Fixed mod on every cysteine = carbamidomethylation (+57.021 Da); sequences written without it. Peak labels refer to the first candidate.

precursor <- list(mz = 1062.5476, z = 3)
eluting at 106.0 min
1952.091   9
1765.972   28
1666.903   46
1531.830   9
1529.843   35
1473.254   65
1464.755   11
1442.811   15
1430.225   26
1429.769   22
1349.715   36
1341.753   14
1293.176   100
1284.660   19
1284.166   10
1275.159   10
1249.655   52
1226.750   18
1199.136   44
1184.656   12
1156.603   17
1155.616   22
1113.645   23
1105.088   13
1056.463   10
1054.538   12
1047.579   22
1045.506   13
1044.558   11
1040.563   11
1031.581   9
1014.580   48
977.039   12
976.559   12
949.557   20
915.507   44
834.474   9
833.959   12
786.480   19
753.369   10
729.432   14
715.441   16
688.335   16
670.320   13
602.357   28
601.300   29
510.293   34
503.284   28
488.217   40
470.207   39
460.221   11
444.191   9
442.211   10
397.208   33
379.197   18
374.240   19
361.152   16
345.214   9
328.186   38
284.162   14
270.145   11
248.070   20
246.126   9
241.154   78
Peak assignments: y3+ at 374.240; y4+ at 503.284; y5+ at 602.357; y6+ at 715.441; y7+ at 786.480; y8+ at 915.507; y9+ at 1014.580; y10+ at 1113.645; y11+ at 1226.750; y12+ at 1341.753; y13+ at 1442.811; y14+ at 1529.843; y15+ at 1666.903; y15++ at 833.959; y16+ at 1765.972; y18+ at 1952.091; y20++ at 1047.579; y21++ at 1105.088; y22++ at 1155.616; y23++ at 1199.136; y24++ at 1249.655; y25++ at 1293.176; y26++ at 1349.715; y28++ at 1473.254; b2+ at 241.154; b3+ at 328.186; b4+ at 488.217; b5+ at 601.300; b6+ at 688.335; y25-H2O++ at 1284.166; y25-NH3++ at 1284.660; y28-NH3++ at 1464.755; b4-H2O+ at 470.207; b6-H2O+ at 670.320; a4+ at 460.221; internal SC at 248.070; internal LSC at 361.152
Top hit: (+26)-TLSCLSTSTDAASVVHSTDLVVEAIVENLK 0.75; something else 0.25
Neutral mass: 3184.621 Da

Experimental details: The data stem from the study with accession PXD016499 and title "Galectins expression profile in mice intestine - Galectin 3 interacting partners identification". Sample organism: Mus musculus. Sample conditions: strain: C57BL/6; material: jejunum enterocytes. Proteolysis was carried out with trypsin. MS/MS fragmentation: HCD.